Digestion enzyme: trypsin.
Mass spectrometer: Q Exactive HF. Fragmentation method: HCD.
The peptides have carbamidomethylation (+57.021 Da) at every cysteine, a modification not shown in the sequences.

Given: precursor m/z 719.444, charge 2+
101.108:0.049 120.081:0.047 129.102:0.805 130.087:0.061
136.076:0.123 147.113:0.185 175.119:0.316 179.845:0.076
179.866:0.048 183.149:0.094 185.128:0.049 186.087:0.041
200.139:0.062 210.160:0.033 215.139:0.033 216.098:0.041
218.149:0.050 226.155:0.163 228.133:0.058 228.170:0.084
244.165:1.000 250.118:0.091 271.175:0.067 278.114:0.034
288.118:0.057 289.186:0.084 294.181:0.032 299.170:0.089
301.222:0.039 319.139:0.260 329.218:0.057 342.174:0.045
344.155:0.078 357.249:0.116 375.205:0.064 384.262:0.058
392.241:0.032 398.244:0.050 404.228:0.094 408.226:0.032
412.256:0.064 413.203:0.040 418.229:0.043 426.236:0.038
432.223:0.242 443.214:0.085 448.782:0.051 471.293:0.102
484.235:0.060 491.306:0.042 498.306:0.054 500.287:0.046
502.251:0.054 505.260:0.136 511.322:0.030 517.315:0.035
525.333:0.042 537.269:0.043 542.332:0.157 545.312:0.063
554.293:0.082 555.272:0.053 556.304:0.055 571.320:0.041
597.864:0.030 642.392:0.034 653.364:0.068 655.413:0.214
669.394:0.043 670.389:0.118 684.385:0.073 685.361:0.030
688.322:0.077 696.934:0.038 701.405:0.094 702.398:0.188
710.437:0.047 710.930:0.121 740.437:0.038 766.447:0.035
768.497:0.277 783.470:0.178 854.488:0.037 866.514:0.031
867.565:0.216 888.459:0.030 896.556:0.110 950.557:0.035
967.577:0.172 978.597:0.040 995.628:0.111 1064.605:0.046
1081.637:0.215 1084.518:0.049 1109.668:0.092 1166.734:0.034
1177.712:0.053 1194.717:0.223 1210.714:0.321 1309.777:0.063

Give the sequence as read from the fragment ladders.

With a charge of 2+, the precursor at m/z 719.444 amounts to 1436.873 Da as a neutral molecule.

Reading from the C-terminal end, the y series starts at water plus a proton (19.018):
y1 147.113: +128.095 = K
y2 244.165: +97.052 = P
y3 357.249: +113.084 = L/I
y4 471.293: +114.044 = N
y5 542.332: +71.039 = A
y6 655.413: +113.081 = L/I
y7 768.497: +113.084 = L/I
y8 867.565: +99.068 = V
y9 995.628: +128.063 = Q
y10 1109.668: +114.040 = N
y11 1210.714: +101.046 = T
y12 1309.777: +99.063 = V
Taking the last y ion from MH+ leaves 128.10 = K

Take a proton (1.007) as the start and read the b series from the N-terminus:
b2 228.170: +227.163 = a gap that could be K + V
b3 329.218: +101.048 = T
b5 571.320: +242.102 = a gap that could be N + Q
b6 670.389: +99.069 = V
b7 783.470: +113.081 = L/I
b8 896.556: +113.086 = L/I
b10 1081.637: +185.081 = a gap that could be A + N, or G + Q
b11 1194.717: +113.080 = L/I
The gap from the last b ion to the whole peptide (MH+, less water) is 225.15, which corresponds to a gap that could be K + P

Peptide matched to the spectrum: KVTNQVILANLPK, computed mass 1436.871 Da. The ladders do not distinguish L from I.

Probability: 0.99
Peak annotations: 244.165 y2 | 129.102 y1-H2O | 1210.714 y11 | 768.497 y7 | 1194.717 b11 | 867.565 y8 | 1081.637 b10 | 655.413 y6 | 147.113 y1 | 783.470 b7 | 226.155 y2-H2O | 542.332 y5 | 710.930 precursor-NH3++ | 670.389 b6 | 357.249 y3 | 995.628 y9 | 896.556 b8 | 471.293 y4 | 1109.668 y10 | 299.170 int(LAN) | 228.170 b2 | 554.293 b5-NH3 | 344.155 int(TNQ) | 653.364 b6-NH3 | 412.256 int(ILAN) | 1309.777 y12 | 200.139 int(QV-CO) | 130.087 y1-NH3 | 228.133 int(QV) | 329.218 b3 | 448.782 b8++ | 185.128 int(LA) | 101.108 a1 | 710.437 precursor-H2O++ | 1064.605 b10-NH3 | 342.174 int(NQV) | 186.087 int(AN) | 571.320 b5 | 216.098 int(TN) | 978.597 y9-NH3 | 301.222 a3 | 426.236 b4-NH3 | 950.557 b9-NH3 | 766.447 b7-NH3 | 642.392 a6 | 210.160 b2-H2O | 392.241 b7++ | 597.864 b11++